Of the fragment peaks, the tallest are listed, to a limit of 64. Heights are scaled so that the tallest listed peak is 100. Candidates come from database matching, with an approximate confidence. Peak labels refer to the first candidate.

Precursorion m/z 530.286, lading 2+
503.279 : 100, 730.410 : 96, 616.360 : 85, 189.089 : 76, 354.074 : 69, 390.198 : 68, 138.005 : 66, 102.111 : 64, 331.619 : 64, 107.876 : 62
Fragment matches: 390.198 = y3 +NEK, 503.279 = y4 +I, 616.360 = y5 +I, 730.410 = y6 +N, 189.089 = a2
Matches: {"DTLNIINEK": "confident"}
Formula: C45H78N12O17; Calculated monoisotopic mass: 1058.5608 Da; Intensity explained: 57%; Cleavages seen: 4 of 8; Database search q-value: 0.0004; From protein: Uncharacterized protein (CPZ25_017540, A0A4P9CDN0); Protein positions: 262-270; Species: Eubacterium maltosivorans; Precursor neutral mass: 1058.557 Da

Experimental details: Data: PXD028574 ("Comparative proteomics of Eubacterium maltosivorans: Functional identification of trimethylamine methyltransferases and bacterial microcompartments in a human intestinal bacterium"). The specimen is from Eubacterium maltosivorans. Proteins were digested with trypsin. The mass spectrometer used was Orbitrap Exploris 480, with HCD as the fragmentation method.